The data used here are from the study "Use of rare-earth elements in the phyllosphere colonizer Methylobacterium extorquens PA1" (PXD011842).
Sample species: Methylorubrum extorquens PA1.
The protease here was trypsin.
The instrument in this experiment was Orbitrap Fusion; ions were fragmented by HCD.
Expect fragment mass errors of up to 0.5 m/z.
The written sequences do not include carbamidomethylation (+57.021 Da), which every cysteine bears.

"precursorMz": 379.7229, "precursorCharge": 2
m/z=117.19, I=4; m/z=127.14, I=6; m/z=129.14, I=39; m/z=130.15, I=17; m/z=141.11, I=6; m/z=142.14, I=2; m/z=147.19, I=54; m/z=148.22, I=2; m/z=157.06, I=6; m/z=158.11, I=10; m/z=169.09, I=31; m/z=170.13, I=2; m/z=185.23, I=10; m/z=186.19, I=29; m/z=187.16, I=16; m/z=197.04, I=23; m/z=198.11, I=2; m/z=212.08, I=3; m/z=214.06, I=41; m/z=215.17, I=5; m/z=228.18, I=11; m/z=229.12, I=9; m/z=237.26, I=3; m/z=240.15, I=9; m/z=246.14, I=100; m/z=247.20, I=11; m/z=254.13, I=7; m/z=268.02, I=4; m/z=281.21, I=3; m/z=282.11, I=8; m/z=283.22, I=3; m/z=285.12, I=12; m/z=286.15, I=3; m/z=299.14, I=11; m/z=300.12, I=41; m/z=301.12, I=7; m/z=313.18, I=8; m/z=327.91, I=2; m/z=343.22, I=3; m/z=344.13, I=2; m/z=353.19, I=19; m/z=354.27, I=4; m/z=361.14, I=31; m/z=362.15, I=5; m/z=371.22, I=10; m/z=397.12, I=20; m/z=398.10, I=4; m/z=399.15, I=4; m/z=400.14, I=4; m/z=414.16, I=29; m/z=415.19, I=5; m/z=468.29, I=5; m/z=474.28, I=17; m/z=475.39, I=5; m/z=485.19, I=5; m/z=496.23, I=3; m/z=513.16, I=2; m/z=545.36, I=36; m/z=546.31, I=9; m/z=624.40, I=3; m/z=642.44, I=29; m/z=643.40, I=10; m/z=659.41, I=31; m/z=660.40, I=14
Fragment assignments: y1 (147.19), y2 (246.14), y3 (361.14), y4 (474.28), y5 (545.36), y6 (659.41), b2 (214.06), b3 (285.12), b5 (513.16), y1-18 (129.14), y2-18 (228.18), y3-18 (343.22), b2-17 (197.04), b3-17 (268.02), b5-17 (496.23), a2 (186.19), y3 13C (362.15), y4 13C (475.39), y5 13C (546.31), y6 13C (660.40)
First choice: VNALDVK [99%]
Elemental formula: C33H59N9O11; Calculated mass: 757.4334 Da; Share of listed intensity explained: 54%; Cleavages seen: 6 of 6; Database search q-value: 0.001; Neutral mass: 757.431 Da